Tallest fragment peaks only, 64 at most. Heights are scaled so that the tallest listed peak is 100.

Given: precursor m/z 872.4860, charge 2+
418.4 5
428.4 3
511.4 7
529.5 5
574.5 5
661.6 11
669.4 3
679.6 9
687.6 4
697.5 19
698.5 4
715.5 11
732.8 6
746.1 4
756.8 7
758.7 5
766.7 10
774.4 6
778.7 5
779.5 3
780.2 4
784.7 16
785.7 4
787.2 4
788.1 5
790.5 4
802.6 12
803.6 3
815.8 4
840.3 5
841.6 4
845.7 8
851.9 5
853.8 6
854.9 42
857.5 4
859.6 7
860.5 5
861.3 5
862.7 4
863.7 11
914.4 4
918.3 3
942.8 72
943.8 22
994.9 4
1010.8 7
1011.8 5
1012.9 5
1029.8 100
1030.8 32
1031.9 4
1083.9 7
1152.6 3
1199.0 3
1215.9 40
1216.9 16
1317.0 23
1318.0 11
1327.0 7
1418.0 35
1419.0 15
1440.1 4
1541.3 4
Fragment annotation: 418.4 y4 | 428.4 b5 | 511.4 b6-H2O | 529.5 b6 | 574.5 y6 | 661.6 y7 | 687.6 a7 | 697.5 b7-H2O | 698.5 b7-H2O iso1 | 715.5 b7 | 732.8 y8 | 784.7 b8-H2O | 785.7 b8-H2O iso1 | 802.6 b8 | 803.6 b8 iso1 | 845.7 y9 | 863.7 prec-H2O++ | 942.8 y10 | 943.8 y10 iso1 | 1029.8 y11 | 1030.8 y11 iso1 | 1083.9 b11 | 1215.9 y12 | 1216.9 y12 iso1 | 1317.0 y13 | 1318.0 y13 iso1 | 1327.0 b14 | 1418.0 y14 | 1419.0 y14 iso1 | 1440.1 b15
Ranked matches:
  GIGVTTWSPLASGVLTGK: 0.99
Elemental formula: C79H130N20O24
Mass error: +0.4 ppm
Cleavages seen: 11 of 17
From protein: Probable voltage-gated potassium channel subunit beta (SELMODRAFT_231617, D8RAQ6)
Neutral mass: 1742.957 Da
Cleavage: one end was not made by the enzyme
Order not shown by the fragments: G1-V4, G13-V14, T16-K18

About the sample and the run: The specimen is from Selaginella moellendorffii. Recorded for this sample: run type: fraction series; material: green tissue; extract: native protein extract, size exclusion chromatography; fraction: SEC fraction 30. Proteins were digested with trypsin. The spectra were recorded on Orbitrap Fusion Lumos. Fragment m/z values are accurate only to about 0.5.